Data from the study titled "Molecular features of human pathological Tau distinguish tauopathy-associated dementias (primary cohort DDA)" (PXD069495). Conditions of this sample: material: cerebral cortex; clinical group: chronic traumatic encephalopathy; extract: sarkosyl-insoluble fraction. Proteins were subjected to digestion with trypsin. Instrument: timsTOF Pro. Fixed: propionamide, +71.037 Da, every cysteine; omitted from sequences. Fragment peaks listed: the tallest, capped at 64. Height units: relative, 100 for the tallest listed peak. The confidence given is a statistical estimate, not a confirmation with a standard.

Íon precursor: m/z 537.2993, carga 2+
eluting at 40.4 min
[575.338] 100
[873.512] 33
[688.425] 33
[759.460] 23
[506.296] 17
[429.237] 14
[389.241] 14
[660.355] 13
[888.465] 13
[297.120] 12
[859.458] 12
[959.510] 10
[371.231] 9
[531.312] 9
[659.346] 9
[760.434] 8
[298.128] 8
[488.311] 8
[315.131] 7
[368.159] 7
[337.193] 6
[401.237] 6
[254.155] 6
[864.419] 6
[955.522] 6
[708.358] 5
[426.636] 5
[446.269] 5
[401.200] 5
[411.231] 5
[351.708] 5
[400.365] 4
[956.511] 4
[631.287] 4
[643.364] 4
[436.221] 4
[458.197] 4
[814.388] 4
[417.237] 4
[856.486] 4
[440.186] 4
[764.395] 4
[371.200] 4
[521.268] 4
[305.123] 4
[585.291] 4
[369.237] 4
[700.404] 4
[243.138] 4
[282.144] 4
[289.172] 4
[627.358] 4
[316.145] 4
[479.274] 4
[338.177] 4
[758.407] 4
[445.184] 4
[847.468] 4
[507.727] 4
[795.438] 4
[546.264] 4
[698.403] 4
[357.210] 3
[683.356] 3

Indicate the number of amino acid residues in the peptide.
10 residues long.

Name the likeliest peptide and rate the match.
EANAISVELK
ID confidence: 99%

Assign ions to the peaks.
575.338 [y5], 873.512 [y8], 688.425 [y6], 759.460 [y7], 429.237 [int(ISVE)], 389.241 [y3], 297.120 [b3-H2O], 371.231 [y3-H2O], 488.311 [y4], 315.131 [b3], 368.159 [b4-H2O], 814.388 [b8], 856.486 [y8-NH3]
Apparently also in the isolation window: LAEVEAALEK/2 at m/z 536.80, with 531.312 [y5], 660.355 [y6], 888.465 [y8], 959.510 [y9]